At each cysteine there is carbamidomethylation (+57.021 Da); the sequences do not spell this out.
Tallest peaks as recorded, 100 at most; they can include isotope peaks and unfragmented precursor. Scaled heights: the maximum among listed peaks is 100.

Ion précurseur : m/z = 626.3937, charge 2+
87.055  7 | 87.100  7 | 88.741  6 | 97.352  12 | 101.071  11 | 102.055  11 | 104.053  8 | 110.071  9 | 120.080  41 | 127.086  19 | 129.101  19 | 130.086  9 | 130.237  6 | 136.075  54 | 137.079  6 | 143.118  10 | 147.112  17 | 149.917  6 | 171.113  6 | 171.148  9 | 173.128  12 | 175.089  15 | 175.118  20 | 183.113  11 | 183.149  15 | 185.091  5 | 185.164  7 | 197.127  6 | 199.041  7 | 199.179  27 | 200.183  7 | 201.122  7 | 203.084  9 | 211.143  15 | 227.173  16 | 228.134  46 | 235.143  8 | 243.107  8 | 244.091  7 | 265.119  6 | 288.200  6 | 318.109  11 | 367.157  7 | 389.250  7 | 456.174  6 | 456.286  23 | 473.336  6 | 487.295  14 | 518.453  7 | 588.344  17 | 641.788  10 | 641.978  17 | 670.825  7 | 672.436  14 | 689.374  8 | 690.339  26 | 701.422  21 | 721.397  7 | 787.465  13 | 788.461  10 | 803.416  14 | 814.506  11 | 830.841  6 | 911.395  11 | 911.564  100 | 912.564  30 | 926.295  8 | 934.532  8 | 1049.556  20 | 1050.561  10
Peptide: AGVLPLLTGAIAR
Confidence: 99%
Other contenders: none in contention
Modifications: none
Molecular formula: C57H102N16O15
Precursor mass error: +1.4 ppm
Bonds covered: 7 of 12
From protein: Armadillo repeat-containing protein 6 (ARMC6, A0A8C0TFU2)
Position in protein: 194-206
Measured neutral mass: 1250.773 Da
Order taken from the database: A1-V3, G9-A12
Labelled peaks: 101.071 a2; 175.118 y1; 228.134 b3; 456.286 y9++; 487.295 y5; 588.344 y6; 701.422 y7; 814.506 y8; 911.564 y9; 912.564 y9 isotope

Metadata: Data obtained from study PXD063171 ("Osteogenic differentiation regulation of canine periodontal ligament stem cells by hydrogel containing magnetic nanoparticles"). Taxonomy: Canis lupus lupus. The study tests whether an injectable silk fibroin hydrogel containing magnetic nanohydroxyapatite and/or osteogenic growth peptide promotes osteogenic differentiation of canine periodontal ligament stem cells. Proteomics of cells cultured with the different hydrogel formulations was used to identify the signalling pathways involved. Sample details: material: periodontal ligament stem cells. The proteins had been digested by trypsin. The mass spectrometer was Q Exactive.